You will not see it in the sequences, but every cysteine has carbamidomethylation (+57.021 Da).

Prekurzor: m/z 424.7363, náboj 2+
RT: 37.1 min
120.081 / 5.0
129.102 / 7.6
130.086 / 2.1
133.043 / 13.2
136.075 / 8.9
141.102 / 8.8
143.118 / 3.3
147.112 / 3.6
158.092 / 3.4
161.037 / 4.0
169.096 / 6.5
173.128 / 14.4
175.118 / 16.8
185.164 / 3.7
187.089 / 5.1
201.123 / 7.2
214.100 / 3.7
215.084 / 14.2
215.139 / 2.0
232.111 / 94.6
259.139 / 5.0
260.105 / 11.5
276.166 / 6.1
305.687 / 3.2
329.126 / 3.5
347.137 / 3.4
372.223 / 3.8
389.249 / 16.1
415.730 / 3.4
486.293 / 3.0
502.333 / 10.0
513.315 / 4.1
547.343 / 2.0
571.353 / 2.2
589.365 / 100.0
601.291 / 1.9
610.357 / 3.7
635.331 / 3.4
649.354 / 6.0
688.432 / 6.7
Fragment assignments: 175.118 y(1); 276.166 y(2); 389.249 y(3); 502.333 y(4); 589.365 y(5); 688.432 y(6); 260.105 b(2); 347.137 b(3); 158.092 y(1)-NH3; 259.139 y(2)-NH3; 372.223 y(3)-NH3; 571.353 y(5)-H2O; 329.126 b(3)-H2O; 133.043 a(1); 232.111 a(2); 415.730 prec-H2O^2; 173.128 internal-SI-CO; 201.123 internal-SI; 215.139 internal-IT
Possible identities: {"CVSIITR": "near certain"}
Error: -0.6 ppm; Intensity explained: 76%; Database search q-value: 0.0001; Precursor neutral mass: 847.458 Da

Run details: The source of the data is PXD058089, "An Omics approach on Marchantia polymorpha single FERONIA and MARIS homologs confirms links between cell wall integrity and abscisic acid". Sample origin: Marchantia polymorpha. Sample conditions: run type: fraction series; material: thallus with rhizoids; pooled conditions: Tak-1, Tak-2, Mpfer-1, Mpmri-1; extract: strong cation exchange fractionation; fraction: SCX fraction 7. Proteolysis was carried out with trypsin. Instrument and fragmentation method: Q Exactive Plus, HCD.